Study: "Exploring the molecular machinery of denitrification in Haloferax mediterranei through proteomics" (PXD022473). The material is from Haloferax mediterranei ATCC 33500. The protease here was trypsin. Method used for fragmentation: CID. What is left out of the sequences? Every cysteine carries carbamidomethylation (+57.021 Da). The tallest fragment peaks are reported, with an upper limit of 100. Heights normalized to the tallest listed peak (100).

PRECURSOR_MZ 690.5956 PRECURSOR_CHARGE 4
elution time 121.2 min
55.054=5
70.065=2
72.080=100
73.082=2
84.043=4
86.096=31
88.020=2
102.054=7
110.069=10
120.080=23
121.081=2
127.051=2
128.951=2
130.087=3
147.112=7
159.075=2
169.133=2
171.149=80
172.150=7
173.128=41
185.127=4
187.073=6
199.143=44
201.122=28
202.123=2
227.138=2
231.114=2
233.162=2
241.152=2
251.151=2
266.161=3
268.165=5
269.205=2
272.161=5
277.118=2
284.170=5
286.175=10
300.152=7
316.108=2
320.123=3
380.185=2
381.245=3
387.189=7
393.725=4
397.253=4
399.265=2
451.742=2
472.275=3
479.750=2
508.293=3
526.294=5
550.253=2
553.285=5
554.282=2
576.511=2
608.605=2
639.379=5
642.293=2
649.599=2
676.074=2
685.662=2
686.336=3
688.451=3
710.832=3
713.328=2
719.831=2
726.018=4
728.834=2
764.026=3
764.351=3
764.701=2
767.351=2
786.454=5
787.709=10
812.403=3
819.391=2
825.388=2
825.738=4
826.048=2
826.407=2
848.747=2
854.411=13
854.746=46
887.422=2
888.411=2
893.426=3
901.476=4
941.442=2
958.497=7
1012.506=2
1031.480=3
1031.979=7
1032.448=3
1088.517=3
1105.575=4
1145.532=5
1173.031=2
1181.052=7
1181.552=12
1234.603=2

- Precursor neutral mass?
  Taking the proton mass 1.00728 off the m/z and then multiplying by 4 gives 2758.353 Da.

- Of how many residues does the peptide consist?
  Length: 24 residues.

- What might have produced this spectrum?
  VVSLADIFEHVEGEEFGDFIELHK
Reliability: 0.99

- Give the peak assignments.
  - immonium V, 72.080
- immonium E-H2O, 84.043
- immonium L/I, 86.096
- immonium E, 102.054
- immonium H, 110.069
- immonium F, 120.080
- y1-NH3, 130.087
- y1, 147.112
- a2, 171.149
- a2 isotope, 172.150
- int SL-CO, 173.128
- int LA, 185.127
- b2, 199.143
- int SL, 201.122
- int SL isotope, 202.123
- int LH, 251.151
- y2-H2O, 266.161
- b3-H2O, 268.165
- int SLA, 272.161
- int FE, 277.118
- y2, 284.170
- b3, 286.175
- int LAD, 300.152
- int FGD, 320.123
- b4-H2O, 381.245
- y6 2+, 393.725
- y3, 397.253
- b4, 399.265
- y8 2+, 479.750
- y4-H2O, 508.293
- y4, 526.294
- y9 2+, 553.285
- y5, 639.379
- p-NH3 4+, 686.336
- y12 2+, 710.832
- y19 3+, 764.026
- y6, 786.454
- y20 3+, 787.709
- y21 3+, 825.388
- y22 3+, 854.411
- y23 3+, 887.422
- y15 2+, 893.426
- y7, 901.476
- y8, 958.497
- y17 2+, 1031.480
- y17 2+ isotope, 1031.979
- y9, 1105.575
- y19 2+, 1145.532
- b21-H2O 2+, 1173.031
- y20 2+, 1181.052
- y20 2+ isotope, 1181.552
- y10, 1234.603